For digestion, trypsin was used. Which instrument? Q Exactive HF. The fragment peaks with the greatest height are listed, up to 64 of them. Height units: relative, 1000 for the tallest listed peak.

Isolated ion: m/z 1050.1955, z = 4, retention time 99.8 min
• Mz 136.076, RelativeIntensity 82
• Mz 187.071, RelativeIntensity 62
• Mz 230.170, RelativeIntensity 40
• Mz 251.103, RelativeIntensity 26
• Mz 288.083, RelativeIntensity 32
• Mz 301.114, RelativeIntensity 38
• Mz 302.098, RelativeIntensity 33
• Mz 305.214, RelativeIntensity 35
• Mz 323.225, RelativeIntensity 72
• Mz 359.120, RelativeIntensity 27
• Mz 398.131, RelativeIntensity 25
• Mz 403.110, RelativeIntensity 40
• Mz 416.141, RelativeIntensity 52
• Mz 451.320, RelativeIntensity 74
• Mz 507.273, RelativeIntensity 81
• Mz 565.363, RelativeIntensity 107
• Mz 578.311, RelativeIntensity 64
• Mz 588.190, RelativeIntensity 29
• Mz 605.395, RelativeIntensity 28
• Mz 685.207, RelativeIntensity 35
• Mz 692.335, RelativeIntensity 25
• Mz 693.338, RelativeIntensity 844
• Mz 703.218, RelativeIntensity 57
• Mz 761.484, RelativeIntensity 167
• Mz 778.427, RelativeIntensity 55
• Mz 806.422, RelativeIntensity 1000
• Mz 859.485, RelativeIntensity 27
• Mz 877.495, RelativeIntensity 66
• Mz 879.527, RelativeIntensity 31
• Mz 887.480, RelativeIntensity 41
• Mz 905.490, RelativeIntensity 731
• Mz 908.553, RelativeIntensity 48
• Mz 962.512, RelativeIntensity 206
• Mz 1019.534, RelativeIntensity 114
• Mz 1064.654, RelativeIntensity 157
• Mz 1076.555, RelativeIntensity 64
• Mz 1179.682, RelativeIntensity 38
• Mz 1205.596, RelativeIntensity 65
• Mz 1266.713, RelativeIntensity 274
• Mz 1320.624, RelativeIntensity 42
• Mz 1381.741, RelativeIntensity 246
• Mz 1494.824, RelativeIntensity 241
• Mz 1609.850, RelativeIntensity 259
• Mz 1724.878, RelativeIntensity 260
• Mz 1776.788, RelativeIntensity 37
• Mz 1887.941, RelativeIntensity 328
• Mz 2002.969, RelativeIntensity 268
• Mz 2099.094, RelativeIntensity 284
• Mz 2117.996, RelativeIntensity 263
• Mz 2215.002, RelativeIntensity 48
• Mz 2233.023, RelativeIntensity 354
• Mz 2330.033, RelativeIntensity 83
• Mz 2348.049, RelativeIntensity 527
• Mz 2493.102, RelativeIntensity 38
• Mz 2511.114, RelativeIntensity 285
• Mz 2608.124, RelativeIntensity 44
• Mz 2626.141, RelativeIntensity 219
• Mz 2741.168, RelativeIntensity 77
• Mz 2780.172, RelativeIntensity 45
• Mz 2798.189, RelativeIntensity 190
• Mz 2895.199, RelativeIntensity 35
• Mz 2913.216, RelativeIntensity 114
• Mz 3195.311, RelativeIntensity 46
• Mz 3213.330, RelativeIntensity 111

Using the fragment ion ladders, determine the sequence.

Converting the precursor at m/z 1050.1955 (4+) to neutral mass gives 4196.753 Da.

y series (read from the C-terminus; start 19.018, water plus a proton):
y1 451.320: +432.302 = K(+304.21)
y2 565.363: +114.043 = N
y4 761.484: +196.121 = possibly P + V
y5 908.553: +147.069 = F
y6 1064.654: +156.101 = R
y7 1179.682: +115.028 = D
y8 1266.713: +87.031 = S
y9 1381.741: +115.028 = D
y10 1494.824: +113.083 = L/I
y11 1609.850: +115.026 = D
y12 1724.878: +115.028 = D
y13 1887.941: +163.063 = Y
y14 2002.969: +115.028 = D
y15 2117.996: +115.027 = D
y16 2233.023: +115.027 = D
y17 2348.049: +115.026 = D
Whole peptide (MH+) minus the last y ion: 1849.71 = a gap that this step does not resolve

We read the b series from the N-terminus, starting from a proton (1.007):
b2 507.273: +506.266 = possibly A + M, or D + S, after taking off the terminal +304.21
b3 578.311: +71.038 = A
b4 693.338: +115.027 = D
b5 806.422: +113.084 = L/I
b6 905.490: +99.068 = V
b7 962.512: +57.022 = G
b8 1019.534: +57.022 = G
b9 1076.555: +57.021 = G
b10 1205.596: +129.041 = E
b11 1320.624: +115.028 = D

Across the two ladders, b 1320.624 to the complement of y 2348.049: 530.09 = a gap that this step does not resolve

What the steps support is (506.266 Da)ADLVGGGED(530.09 Da)DDDDYDDLDSDRF(196.121 Da)NK[+304.2071]; they leave the rest open. Mass does not tell L from I, so L stands for either.

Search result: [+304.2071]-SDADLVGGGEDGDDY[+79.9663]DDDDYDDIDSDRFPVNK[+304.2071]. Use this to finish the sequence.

[+304.2071]-SD accounts for the 506.266 gap (calc. 506.266).
GDDY[+79.9663] accounts for the 530.09 gap (calc. 530.105).
PV accounts for the 196.121 gap (calc. 196.121).
Peptide mass: 4196.763 Da (calculated).

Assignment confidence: very strong, 98%
Matched peaks: {"136.076": "Y immonium", "187.071": "internal-DA", "288.083": "internal-DGD", "301.114": "internal-GGGE", "302.098": "internal-DAD", "305.214": "whole tag", "359.120": "internal-GGED", "403.110": "internal-DGDD", "451.320": "y1", "507.273": "b2", "565.363": "y2", "578.311": "b3", "693.338": "b4", "761.484": "y4", "778.427": "a5", "806.422": "b5", "877.495": "a6", "887.480": "b6-H2O", "905.490": "b6", "908.553": "y5", "962.512": "b7", "1019.534": "b8", "1064.654": "y6", "1076.555": "b9", "1179.682": "y7", "1205.596": "b10", "1266.713": "y8", "1320.624": "b11", "1381.741": "y9", "1494.824": "y10", "1609.850": "y11", "1724.878": "y12", "1887.941": "y13", "2002.969": "y14", "2117.996": "y15", "2215.002": "y16-H2O", "2233.023": "y16", "2330.033": "y17-H2O", "2348.049": "y17"}